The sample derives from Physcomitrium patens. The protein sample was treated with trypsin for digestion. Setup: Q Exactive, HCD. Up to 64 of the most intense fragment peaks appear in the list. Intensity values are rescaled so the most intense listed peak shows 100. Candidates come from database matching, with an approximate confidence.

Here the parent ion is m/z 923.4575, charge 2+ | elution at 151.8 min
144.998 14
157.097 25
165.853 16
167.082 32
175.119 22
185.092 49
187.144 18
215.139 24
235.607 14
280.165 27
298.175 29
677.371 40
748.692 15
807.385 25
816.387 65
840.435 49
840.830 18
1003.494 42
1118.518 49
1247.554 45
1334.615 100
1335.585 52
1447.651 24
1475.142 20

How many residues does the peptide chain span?
Number of residues: 16.

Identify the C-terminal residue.
It is arginine (R).

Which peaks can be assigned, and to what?
y1 +R 175.119
y6 677.371
y7 +Y 840.435
y8 +Y 1003.494
y9 +D 1118.518
y10 +E 1247.554
y11 +S 1334.615
y14++ +PSI 816.387
b2 +LT 215.139
y14-H2O++ 807.385
a2 187.144
int(PS-CO) 157.097
int(PS-H2O) 167.082
int(PS) 185.092
int(PSI-H2O) 280.165
int(PSI) 298.175

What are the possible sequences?
LTPSISEDYYGNAIFR, probability 99%

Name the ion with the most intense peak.
mz=1334.615; ion=y11; description=the last 11 residues (SEDYYGNAIFR), charge 1+